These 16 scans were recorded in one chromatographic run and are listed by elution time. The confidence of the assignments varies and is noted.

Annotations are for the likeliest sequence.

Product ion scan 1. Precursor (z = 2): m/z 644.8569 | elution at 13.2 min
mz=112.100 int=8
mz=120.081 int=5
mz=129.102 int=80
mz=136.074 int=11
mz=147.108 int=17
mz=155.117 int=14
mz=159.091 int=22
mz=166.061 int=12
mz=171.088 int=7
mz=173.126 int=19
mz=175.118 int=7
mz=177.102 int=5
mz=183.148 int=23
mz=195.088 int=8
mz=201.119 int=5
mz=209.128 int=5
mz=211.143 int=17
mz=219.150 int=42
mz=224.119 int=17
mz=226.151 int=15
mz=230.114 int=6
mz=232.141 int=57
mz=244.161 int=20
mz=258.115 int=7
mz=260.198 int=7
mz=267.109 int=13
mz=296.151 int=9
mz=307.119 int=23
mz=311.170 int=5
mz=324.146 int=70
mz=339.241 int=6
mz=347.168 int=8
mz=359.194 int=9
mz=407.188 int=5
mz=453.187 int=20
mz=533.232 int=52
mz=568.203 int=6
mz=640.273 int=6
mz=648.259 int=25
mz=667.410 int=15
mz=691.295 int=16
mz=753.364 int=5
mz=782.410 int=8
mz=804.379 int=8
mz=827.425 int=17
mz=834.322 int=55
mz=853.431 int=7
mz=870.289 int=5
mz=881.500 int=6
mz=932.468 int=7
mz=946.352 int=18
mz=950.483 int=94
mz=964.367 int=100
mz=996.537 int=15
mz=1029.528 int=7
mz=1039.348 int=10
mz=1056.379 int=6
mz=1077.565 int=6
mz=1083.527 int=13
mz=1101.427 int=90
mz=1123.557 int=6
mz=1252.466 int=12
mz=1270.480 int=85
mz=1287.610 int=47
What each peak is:
mz,ion
129.102,y1-H2O
136.074,imm(Y)
183.148,a2
211.143,b2
260.198,y2
339.241,b3
853.431,y7
932.468,y8-H2O
950.483,y8
1029.528,b9
Best hit: (+26.02)-LAKPATYEEIK (confidence 0.25)

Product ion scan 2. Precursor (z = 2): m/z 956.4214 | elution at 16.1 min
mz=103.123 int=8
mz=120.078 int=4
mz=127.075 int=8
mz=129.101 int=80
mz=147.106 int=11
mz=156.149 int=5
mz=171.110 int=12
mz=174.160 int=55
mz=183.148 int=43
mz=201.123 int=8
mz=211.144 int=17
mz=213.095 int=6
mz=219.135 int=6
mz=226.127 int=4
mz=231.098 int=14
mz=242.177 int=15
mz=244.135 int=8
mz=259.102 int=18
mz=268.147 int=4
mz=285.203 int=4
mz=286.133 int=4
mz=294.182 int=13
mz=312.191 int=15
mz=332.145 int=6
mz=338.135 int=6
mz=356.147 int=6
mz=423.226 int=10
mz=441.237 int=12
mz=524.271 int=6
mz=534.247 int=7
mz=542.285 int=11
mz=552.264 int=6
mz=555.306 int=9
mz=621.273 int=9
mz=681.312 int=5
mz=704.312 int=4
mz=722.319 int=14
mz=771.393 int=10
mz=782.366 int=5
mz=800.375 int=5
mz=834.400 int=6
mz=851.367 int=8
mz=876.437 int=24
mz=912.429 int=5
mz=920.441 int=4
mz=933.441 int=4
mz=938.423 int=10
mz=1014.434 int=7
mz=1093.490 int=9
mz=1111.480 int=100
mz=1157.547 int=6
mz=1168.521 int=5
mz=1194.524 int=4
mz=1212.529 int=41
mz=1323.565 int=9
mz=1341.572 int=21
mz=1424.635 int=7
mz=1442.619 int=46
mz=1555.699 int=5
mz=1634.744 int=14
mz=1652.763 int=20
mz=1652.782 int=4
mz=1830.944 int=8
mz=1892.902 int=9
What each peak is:
mz,ion
129.101,y1-H2O
183.148,PI-CO internal
211.144,PI internal
231.098,a2
294.182,PIT-H2O internal
312.191,PIT internal
332.145,TET internal
338.135,b3-H2O
356.147,b3
441.237,EPIT internal
534.247,y4
542.285,PITET internal
552.264,b5-H2O
621.273,y5
681.312,b6-H2O
704.312,y6-H2O
722.319,y6
782.366,b7-H2O
800.375,b7
851.367,y7
1014.434,y8
1093.490,y9-H2O
1111.480,y9
1194.524,y10-H2O
1212.529,y10
1323.565,y11-H2O
1341.572,y11
1442.619,y12
1555.699,y13
1634.744,y14-H2O
1652.763,y14
Best hit: EEPITETPYETSEEEK selected as M+1 (confidence 0.99)

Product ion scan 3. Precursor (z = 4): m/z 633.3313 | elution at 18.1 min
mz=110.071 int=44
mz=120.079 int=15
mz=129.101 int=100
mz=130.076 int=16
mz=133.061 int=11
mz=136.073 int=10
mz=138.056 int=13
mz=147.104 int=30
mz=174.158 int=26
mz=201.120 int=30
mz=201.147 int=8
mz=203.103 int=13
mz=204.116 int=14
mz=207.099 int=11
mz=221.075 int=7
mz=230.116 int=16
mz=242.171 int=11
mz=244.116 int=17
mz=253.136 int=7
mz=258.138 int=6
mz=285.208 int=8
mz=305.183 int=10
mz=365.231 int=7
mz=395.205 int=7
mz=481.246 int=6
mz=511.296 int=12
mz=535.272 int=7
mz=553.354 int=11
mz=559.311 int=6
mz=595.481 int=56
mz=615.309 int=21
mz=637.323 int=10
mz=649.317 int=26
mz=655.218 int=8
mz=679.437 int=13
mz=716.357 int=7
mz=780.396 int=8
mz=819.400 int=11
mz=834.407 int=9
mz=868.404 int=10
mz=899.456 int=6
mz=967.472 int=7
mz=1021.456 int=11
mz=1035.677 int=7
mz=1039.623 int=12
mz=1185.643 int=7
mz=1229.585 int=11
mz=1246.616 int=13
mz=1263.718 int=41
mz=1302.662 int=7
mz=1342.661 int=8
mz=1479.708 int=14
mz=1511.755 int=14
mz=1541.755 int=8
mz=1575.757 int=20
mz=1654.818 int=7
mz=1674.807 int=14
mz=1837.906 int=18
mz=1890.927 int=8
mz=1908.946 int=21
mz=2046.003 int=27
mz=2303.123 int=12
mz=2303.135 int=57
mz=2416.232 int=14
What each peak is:
mz,ion
110.071,imm(H)
129.101,y1-H2O
305.183,y3
395.205,SGLH internal
535.272,y5
649.317,y6
819.400,y15^2+
899.456,y8
1229.585,y11
1342.661,y12
1479.708,y13
1837.906,y17
1890.927,y18-H2O
1908.946,y18
2046.003,y19
2303.135,y22
2416.232,y23
Best hit: LISGLHASIGTHLSNEHLNTETGK selected as M+1 (confidence 0.99)

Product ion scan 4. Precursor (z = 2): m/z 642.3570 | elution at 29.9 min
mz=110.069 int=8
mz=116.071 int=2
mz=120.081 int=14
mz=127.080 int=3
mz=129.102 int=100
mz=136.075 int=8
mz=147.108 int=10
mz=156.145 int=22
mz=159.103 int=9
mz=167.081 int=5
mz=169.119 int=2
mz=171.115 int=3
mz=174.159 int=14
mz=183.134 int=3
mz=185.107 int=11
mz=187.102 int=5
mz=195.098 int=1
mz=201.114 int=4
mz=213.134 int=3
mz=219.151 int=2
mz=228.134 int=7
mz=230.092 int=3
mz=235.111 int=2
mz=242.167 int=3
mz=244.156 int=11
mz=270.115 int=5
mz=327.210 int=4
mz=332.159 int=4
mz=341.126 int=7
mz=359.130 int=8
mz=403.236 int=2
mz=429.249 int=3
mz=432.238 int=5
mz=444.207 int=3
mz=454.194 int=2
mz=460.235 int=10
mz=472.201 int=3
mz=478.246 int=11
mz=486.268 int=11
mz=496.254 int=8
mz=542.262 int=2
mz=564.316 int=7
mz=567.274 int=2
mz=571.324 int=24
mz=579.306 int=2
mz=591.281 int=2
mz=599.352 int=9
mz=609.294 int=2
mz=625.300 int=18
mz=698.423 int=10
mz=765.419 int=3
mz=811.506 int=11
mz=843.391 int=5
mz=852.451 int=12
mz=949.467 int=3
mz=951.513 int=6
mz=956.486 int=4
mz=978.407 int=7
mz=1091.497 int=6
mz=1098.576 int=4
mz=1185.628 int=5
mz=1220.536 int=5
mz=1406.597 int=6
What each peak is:
mz,ion
129.102,y1-H2O
429.249,y4
444.207,a4
454.194,b4-H2O
472.201,b4
486.268,y5
567.274,b5-H2O
599.352,y6
698.423,y7
811.506,y8
951.513,b9
Best hit: EDNIIVIGPNAK selected as M+1 (confidence 0.90)

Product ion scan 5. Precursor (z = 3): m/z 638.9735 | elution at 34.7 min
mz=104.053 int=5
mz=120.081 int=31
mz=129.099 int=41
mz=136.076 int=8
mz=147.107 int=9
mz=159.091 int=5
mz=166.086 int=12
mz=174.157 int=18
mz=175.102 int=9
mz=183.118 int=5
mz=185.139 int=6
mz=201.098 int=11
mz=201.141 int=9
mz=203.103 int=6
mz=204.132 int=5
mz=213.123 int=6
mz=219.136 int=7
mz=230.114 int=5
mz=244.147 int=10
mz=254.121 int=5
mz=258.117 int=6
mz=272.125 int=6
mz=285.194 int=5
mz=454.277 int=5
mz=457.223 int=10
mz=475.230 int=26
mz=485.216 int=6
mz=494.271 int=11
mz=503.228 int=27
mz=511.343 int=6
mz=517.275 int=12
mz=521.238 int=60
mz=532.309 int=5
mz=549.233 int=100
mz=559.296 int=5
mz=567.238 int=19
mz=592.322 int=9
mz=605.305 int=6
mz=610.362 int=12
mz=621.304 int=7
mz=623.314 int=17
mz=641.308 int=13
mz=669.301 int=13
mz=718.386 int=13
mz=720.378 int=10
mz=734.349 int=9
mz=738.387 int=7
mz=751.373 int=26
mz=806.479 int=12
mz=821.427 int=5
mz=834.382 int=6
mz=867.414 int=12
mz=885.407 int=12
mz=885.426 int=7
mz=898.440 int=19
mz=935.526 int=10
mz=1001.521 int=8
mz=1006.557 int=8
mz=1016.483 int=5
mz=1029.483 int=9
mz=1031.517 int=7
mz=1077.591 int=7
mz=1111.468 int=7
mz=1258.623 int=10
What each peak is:
mz,ion
104.053,imm(M)
120.081,imm(F)
230.114,a2
494.271,y4
592.322,b5-H2O
605.305,y5-H2O
623.314,y5
720.378,b6-H2O
734.349,y6-NH3
738.387,b6
751.373,y6
821.427,b7-CH4SO
867.414,b7-H2O
885.426,b7
898.440,y7
1029.483,y8
Best hit: EQRPVQM(+15.99)MFQEATFR selected as M+1 (confidence 0.90)

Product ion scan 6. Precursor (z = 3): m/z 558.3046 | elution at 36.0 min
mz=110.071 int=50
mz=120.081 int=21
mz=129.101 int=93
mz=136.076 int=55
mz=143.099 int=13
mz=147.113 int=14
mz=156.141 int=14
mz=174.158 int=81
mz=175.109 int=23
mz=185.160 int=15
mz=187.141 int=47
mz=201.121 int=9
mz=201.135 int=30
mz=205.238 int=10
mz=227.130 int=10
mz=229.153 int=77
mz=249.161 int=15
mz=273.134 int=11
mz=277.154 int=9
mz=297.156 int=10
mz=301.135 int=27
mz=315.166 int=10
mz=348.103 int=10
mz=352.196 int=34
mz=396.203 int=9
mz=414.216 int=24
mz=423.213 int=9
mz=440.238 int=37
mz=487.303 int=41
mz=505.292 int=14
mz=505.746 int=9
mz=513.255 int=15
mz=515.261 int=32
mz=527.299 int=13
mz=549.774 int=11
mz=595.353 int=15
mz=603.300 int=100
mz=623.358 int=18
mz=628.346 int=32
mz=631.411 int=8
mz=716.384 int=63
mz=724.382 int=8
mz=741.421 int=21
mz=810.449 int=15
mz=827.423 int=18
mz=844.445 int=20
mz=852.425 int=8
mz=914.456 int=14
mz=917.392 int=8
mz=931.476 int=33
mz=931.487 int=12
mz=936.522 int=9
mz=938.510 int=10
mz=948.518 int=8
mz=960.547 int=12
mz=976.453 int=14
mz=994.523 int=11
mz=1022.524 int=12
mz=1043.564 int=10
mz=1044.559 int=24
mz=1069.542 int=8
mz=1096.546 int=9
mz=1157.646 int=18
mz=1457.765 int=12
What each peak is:
mz,ion
110.071,imm(H)
136.076,imm(Y)
187.141,a2
201.121,LS internal
249.161,YI-CO internal
277.154,YI internal
352.196,b3
414.216,y6-NH3^2+
423.213,y3-NH3
440.238,y3
515.261,b4
527.299,IHYI internal
603.300,y4
628.346,b5
716.384,y5
810.449,b7-H2O
827.423,y6-NH3
844.445,y6
914.456,y7-NH3
931.476,y7
938.510,b8-H2O
1044.559,y8
1157.646,y9
1457.765,y11
Best hit: TIHYILSQLYQHR selected as M+1 (confidence 0.99)

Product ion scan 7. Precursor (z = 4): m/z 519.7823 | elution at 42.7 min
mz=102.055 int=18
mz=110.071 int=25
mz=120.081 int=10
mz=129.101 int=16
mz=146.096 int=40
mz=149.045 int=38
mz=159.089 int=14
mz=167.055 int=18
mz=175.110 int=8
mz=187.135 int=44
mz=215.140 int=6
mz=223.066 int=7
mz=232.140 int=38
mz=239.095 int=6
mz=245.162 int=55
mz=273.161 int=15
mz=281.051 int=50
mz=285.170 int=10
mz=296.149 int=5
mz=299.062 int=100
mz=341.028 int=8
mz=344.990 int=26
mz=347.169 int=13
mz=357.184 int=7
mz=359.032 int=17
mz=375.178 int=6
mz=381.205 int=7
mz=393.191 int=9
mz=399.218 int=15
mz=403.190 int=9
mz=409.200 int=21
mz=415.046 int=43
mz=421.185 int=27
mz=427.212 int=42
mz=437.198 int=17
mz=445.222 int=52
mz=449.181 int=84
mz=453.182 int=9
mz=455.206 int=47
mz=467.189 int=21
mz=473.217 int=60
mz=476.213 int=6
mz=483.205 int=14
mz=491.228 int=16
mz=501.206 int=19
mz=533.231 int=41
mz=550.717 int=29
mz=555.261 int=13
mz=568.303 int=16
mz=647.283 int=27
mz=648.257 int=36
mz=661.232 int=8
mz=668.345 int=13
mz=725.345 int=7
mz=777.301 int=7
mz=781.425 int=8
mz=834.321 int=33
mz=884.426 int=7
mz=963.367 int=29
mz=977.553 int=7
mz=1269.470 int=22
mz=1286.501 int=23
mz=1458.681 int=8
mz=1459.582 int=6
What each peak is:
mz,ion
102.055,imm(E)
110.071,imm(H)
215.140,b2
555.261,y5
568.303,y15^3+
668.345,y6
781.425,y7
977.553,y9
Best hit: TITGWITHSTPVLLGHGER selected as M+1 (confidence 0.80)

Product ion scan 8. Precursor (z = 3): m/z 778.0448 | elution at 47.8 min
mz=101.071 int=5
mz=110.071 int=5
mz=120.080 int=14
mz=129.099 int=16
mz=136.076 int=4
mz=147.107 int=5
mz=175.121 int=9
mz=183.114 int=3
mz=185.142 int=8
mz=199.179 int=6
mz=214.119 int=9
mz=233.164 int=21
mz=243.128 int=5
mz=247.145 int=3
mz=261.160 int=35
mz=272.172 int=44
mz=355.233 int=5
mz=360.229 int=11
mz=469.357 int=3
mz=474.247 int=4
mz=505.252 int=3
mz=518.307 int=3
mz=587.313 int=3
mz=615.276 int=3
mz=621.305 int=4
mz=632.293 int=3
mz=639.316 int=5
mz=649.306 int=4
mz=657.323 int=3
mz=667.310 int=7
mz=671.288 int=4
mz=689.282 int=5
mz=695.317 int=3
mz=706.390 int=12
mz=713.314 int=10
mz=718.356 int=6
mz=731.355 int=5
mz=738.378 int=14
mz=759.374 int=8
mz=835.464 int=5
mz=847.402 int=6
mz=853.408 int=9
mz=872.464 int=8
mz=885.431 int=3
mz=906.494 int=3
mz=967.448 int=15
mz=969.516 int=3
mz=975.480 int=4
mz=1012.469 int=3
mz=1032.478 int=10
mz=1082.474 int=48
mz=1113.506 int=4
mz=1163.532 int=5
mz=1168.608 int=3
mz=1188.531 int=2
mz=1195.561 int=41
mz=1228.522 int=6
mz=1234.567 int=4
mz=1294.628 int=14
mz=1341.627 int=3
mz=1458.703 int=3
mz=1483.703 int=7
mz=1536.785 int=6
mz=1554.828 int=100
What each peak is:
mz,ion
101.071,imm(Q)
120.080,imm(F)
175.121,y1
199.179,a2
272.172,y2
355.233,b3
587.313,y5
718.356,y6
847.402,y7
872.464,b7
969.516,b8
1032.478,y9
1163.532,y10
1168.608,b10
1234.567,y11
Best hit: ILQFQQNPQAMGQEMLSDPR selected as M+1 (confidence 0.99)

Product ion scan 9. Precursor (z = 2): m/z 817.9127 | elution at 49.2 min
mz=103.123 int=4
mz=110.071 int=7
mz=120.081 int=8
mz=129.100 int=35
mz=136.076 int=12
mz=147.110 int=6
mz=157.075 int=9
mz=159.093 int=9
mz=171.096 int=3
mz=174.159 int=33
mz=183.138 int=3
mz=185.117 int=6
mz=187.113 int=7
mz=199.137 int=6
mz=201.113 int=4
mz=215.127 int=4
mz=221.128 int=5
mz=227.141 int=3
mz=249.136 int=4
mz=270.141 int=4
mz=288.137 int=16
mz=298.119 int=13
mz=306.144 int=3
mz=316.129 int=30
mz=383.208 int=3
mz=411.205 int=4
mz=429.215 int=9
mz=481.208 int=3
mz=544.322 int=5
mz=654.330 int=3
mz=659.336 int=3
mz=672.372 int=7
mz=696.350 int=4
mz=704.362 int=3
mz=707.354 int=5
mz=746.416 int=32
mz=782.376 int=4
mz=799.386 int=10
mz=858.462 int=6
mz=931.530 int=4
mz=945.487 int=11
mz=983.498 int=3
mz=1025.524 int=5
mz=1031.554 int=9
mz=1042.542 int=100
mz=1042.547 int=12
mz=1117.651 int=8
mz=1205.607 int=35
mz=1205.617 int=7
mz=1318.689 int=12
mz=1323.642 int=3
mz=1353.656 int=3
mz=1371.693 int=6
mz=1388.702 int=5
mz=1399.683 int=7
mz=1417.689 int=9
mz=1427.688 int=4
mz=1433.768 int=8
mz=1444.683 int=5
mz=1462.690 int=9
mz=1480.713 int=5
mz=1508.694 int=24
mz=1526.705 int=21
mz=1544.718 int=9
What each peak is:
mz,ion
136.076,imm(Y)
159.093,imm(W)
288.137,a2
298.119,b2-H2O
316.129,b2
411.205,b3-H2O
429.215,b3
544.322,y5
672.372,y6
858.462,y7
945.487,y8
1025.524,y9-NH3
1042.542,y9
1205.607,y10
1318.689,y11
Best hit: EWIYPSWQGNVVR selected as M+1 (confidence 0.99)

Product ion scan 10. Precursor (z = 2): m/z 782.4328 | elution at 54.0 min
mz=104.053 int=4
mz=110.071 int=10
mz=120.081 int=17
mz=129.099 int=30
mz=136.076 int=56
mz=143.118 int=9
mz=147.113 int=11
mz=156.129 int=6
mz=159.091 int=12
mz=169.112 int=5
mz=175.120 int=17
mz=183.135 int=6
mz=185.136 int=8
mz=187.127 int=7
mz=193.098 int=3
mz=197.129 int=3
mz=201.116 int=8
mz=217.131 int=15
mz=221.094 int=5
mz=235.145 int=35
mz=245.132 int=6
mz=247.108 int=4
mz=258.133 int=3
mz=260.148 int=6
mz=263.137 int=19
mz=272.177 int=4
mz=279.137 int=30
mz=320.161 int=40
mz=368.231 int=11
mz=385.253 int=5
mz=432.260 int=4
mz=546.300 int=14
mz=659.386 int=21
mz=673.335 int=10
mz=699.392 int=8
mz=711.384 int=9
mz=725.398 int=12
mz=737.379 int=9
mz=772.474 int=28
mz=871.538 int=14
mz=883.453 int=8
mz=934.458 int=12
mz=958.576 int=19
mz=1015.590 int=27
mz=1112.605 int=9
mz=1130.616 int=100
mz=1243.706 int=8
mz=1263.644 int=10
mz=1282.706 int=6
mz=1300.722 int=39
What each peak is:
mz,ion
136.076,imm(Y)
175.120,y1
193.098,YG-CO internal
221.094,YG internal
235.145,a2
245.132,b2-H2O
263.137,b2
320.161,b3
432.260,y4
546.300,y5
659.386,y6
772.474,y7
871.538,y8
958.576,y9
1015.590,y10
1112.605,y11-H2O
1130.616,y11
1243.706,y12
1282.706,y13-H2O
1300.722,y13
Best hit: VYGLN(+0.98)GSVLLNVSAR selected as M+1 (confidence 0.90)

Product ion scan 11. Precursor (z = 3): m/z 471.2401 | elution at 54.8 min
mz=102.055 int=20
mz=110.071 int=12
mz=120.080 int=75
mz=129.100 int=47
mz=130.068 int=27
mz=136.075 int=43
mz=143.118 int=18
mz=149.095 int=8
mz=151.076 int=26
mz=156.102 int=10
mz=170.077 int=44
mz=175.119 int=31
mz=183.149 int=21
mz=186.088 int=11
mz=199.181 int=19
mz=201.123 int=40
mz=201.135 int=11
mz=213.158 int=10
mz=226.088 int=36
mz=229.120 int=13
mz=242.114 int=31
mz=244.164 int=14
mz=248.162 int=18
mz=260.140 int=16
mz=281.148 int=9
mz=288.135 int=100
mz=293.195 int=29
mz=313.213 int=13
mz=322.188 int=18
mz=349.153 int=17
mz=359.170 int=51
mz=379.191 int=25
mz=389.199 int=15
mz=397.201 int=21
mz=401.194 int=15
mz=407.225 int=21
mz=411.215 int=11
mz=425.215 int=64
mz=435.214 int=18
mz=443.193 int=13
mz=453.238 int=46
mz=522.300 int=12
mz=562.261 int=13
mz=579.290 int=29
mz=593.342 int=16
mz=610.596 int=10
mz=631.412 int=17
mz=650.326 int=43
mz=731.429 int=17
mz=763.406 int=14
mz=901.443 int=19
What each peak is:
mz,ion
102.055,imm(E)
120.080,imm(F)
136.075,imm(Y)
175.119,y1
186.088,b2
322.188,y2
349.153,b3
562.261,y4-NH3
579.290,y4
650.326,y5
763.406,y6
Best hit: ANYVAEIAQEFR selected as M+1 (confidence 0.99)

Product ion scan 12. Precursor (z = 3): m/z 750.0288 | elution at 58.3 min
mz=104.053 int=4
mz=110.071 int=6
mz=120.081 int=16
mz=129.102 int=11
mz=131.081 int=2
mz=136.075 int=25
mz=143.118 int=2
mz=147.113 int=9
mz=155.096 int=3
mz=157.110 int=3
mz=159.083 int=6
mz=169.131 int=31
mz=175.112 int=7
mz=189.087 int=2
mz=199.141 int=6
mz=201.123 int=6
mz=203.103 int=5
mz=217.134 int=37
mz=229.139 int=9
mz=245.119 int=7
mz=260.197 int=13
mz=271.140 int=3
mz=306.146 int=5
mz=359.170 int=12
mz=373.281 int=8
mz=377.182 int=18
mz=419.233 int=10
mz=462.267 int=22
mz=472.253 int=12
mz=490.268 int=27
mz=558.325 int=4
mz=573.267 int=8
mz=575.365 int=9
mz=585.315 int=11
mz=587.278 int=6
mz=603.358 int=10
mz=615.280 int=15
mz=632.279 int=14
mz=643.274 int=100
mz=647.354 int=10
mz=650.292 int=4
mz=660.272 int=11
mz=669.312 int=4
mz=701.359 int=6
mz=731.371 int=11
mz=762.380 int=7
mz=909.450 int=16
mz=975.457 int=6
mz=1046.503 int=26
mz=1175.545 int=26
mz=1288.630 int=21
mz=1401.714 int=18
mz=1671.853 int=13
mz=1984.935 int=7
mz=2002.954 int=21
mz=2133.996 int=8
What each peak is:
mz,ion
104.053,imm(M)
110.071,imm(H)
120.081,imm(F)
217.134,a2
271.140,GNV internal
419.233,y3
647.354,y5
701.359,y11^2+
762.380,y6
909.450,y7
1046.503,y8
1175.545,y9
1288.630,y10
1401.714,y11
1671.853,y14
1984.935,y17-H2O
2002.954,y17
2133.996,y18
Best hit: IMDSEGNVLIEHFDVEPFR selected as M+1 (confidence 0.98)

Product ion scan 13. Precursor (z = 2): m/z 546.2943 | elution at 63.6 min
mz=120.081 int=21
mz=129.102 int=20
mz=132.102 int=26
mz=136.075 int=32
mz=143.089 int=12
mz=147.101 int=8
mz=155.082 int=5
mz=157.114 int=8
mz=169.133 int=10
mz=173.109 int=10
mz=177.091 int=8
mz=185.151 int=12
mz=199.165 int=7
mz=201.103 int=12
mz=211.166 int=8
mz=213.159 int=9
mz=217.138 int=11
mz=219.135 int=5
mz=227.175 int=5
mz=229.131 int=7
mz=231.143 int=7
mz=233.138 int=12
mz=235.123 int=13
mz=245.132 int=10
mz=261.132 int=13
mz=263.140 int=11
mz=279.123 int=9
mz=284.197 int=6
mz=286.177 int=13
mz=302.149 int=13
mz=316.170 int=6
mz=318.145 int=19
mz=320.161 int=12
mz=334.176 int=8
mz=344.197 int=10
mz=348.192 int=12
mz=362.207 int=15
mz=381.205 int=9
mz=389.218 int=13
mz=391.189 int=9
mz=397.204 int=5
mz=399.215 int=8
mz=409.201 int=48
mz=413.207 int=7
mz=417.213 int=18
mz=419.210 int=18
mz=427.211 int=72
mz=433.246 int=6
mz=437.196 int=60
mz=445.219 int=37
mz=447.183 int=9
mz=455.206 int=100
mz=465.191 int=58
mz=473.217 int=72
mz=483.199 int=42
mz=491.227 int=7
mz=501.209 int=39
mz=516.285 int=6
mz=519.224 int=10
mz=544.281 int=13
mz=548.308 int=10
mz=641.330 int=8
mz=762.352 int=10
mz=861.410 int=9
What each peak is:
mz,ion
132.102,y1
136.075,imm(Y)
213.159,y2-H2O
217.138,a2
245.132,b2
316.170,b3
433.246,y4-H2O
445.219,b4
516.285,a5
544.281,b5
548.308,y5
641.330,b6
861.410,b8
Best hit: LMAEVPYGVL (confidence 0.90)

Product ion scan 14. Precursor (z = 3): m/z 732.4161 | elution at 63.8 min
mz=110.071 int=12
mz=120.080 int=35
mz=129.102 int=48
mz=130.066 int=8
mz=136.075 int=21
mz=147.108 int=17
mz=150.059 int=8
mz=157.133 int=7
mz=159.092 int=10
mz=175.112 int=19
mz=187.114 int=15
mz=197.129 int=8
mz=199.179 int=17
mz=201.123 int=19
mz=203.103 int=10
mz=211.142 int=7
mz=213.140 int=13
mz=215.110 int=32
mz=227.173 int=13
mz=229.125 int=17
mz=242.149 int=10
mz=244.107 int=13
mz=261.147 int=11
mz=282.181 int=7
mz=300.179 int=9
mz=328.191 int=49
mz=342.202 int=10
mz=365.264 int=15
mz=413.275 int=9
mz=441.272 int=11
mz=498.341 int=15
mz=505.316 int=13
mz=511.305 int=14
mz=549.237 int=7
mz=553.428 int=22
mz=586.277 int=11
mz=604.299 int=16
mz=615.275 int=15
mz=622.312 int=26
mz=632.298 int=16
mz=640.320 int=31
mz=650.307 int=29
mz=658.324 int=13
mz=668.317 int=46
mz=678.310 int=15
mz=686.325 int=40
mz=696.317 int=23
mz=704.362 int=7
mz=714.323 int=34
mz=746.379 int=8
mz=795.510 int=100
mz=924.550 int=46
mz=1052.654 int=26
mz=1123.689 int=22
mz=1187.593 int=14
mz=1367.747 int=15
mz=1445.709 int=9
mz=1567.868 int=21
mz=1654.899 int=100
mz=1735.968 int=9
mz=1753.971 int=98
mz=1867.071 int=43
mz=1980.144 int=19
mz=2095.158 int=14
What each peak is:
mz,ion
201.123,SL internal
328.191,b3
342.202,DLL internal
413.275,a4
441.272,b4
498.341,y4
795.510,y7
924.550,y8
1052.654,y9
1123.689,y10
1367.747,y12
1567.868,y14
1654.899,y15
1735.968,y16-H2O
1753.971,y16
1867.071,y17
1980.144,y18
2095.158,y19
Best hit: VDLLVSSLDEAKEPSLPLLR selected as M+1 (confidence 0.99)

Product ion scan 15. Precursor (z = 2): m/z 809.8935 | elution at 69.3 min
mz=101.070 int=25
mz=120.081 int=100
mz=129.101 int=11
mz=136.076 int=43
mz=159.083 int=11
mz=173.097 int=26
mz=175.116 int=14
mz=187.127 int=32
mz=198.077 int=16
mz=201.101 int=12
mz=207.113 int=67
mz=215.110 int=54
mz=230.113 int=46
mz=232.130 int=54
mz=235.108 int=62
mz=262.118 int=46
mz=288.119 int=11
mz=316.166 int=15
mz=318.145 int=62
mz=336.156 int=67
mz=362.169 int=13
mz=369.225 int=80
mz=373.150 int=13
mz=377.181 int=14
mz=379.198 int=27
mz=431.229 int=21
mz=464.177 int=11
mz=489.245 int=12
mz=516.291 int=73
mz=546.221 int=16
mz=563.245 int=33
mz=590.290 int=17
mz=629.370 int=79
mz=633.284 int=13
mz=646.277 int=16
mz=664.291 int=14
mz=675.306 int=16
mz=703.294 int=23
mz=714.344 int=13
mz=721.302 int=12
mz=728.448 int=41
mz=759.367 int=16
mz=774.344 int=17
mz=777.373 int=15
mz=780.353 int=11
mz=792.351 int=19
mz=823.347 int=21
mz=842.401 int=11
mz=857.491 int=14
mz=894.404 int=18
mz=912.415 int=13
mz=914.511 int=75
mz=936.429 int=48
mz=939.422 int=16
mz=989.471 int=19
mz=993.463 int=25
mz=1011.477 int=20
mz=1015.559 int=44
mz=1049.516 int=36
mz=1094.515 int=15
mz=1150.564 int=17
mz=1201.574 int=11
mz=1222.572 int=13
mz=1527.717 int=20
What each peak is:
mz,ion
101.070,imm(Q)
120.081,imm(F)
136.076,imm(Y)
207.113,a2
232.130,y2
235.108,b2
318.145,b3-H2O
336.156,b3
362.169,y3-NH3
377.181,TQF internal
379.198,y3
431.229,b4-H2O
464.177,N(+0.98)SFN internal
489.245,y4-H2O
590.290,y5-H2O
633.284,b6-H2O
780.353,b7-H2O
894.404,b8-H2O
912.415,b8
993.463,b9-H2O
1011.477,b9
1094.515,b10-H2O
1222.572,b11-H2O
Best hit: AYTIN(+0.98)SFNVTQFNV (confidence 0.55); or AYTINSFN(+0.98)VTQFNV (confidence 0.30)

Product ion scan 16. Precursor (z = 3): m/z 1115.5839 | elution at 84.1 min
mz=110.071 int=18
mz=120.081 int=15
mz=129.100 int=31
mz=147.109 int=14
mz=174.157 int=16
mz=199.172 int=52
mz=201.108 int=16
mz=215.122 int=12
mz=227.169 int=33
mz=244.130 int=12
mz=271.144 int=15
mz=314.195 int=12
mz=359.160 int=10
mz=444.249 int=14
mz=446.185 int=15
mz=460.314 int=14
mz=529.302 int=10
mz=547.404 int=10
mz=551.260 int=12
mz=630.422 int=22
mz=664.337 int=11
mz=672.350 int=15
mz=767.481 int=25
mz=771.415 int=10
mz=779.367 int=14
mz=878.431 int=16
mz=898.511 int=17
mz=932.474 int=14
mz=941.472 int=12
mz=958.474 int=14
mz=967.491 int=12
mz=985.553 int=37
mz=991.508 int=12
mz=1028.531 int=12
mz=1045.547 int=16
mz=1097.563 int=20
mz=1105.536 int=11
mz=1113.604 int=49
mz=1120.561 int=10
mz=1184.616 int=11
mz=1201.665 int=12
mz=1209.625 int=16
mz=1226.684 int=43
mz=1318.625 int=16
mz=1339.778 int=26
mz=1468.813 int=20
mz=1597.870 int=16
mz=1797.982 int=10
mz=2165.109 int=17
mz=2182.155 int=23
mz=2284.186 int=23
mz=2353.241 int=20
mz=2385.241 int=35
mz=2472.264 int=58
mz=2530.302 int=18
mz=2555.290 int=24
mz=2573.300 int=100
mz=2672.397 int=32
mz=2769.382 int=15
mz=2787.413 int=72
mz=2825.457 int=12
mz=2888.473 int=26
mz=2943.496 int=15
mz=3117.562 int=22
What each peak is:
mz,ion
110.071,imm(H)
244.130,SGV internal
460.314,y4
630.422,y6
672.350,b7
767.481,y7
771.415,b8
898.511,y8
985.553,y9
1113.604,y10
1184.616,y21-NH3^2+
1226.684,y11
1339.778,y12
1468.813,y13
1597.870,y14
1797.982,y16
2165.109,y19-H2O
2284.186,y20
2385.241,y21
2472.264,y22
2555.290,y23-H2O
2573.300,y23
2672.397,y24
2769.382,y25-H2O
2787.413,y25
2943.496,y27
3117.562,y29
Best hit: LLSSGVDVTSTTQQESLEELIQSMHGLSLLK selected as M+1 (confidence 0.99)

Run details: Protease: trypsin.